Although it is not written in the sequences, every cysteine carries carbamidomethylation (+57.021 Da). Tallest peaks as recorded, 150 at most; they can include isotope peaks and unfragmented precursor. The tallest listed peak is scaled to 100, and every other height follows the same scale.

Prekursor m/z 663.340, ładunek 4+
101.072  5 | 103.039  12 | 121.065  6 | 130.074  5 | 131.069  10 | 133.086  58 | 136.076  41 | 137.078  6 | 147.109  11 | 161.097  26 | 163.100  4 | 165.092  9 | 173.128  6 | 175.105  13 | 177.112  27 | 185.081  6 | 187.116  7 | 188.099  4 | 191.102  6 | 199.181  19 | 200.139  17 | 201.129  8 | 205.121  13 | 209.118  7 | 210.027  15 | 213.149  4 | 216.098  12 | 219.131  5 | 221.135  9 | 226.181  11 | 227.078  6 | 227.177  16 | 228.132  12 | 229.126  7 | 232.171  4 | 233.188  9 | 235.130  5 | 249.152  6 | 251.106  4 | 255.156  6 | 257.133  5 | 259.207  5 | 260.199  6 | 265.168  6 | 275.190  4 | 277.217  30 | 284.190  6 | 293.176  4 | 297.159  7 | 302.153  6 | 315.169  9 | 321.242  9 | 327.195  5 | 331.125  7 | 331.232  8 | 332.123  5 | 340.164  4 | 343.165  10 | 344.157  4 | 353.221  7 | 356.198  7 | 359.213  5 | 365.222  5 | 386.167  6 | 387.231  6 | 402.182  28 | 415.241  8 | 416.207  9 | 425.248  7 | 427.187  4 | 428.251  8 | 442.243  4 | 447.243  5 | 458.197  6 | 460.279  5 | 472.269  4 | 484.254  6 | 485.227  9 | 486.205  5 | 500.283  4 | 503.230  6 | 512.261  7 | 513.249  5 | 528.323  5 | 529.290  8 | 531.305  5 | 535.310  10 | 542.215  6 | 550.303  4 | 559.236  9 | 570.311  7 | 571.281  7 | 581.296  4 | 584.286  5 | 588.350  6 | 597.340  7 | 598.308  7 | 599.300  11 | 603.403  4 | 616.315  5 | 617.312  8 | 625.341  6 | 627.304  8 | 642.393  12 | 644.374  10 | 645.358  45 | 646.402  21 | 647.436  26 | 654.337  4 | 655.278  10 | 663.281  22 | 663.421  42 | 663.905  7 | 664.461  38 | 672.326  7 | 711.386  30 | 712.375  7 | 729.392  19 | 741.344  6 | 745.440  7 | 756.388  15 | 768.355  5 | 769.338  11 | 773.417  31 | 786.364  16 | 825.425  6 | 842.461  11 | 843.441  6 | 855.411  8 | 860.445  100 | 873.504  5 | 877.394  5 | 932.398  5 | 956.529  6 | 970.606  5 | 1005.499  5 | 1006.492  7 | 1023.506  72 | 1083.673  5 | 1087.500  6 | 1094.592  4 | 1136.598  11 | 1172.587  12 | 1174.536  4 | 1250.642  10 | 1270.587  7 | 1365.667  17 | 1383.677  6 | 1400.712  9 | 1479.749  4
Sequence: IIGMLNSINTDIDNLYSQGQEAIK
Assignment confidence: 0.99
Competing matches: none close
Calculated mass: 2649.3320 Da
Bonds covered: 16 of 23
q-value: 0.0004
Residues the ladder does not order: G3-M4, N6-S7, I8-N9, T10-D11, G19-Q20, I23-K24
Fragment annotation: 101.072: imm Q, 136.076: imm Y, 137.078: imm Y isotope, 199.181: a2+, 227.177: b2+, 260.199: y2+, 297.159: LNS-H2O internal, 302.153: IGM internal, 315.169: LNS internal, 331.125: NTD internal, 331.232: y3+, 386.167: GQEA internal, 415.241: b4+, 428.251: LNSI internal, 460.279: y4+, 512.261: y9++, 528.323: b5+, 617.312: y11-NH3++, 625.341: b6-NH3+, 645.358: y6+, 711.386: b7-H2O+, 712.375: b7-NH3+, 729.392: b7+, 756.388: y7-NH3+, 773.417: y7+, 860.445: y8+, 956.529: b9+, 1005.499: y9-H2O+, 1006.492: y9-NH3+, 1023.506: y9+, 1136.598: y10+, 1172.587: b11+, 1250.642: y11+, 1365.667: y12+, 1383.677: b13-NH3+, 1400.712: b13+

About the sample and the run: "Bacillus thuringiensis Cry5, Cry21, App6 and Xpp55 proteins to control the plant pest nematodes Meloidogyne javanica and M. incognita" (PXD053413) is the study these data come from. Sample origin: Bacillus thuringiensis. The proteins were cleaved with trypsin. Mass spectrometer used: TripleTOF 6600.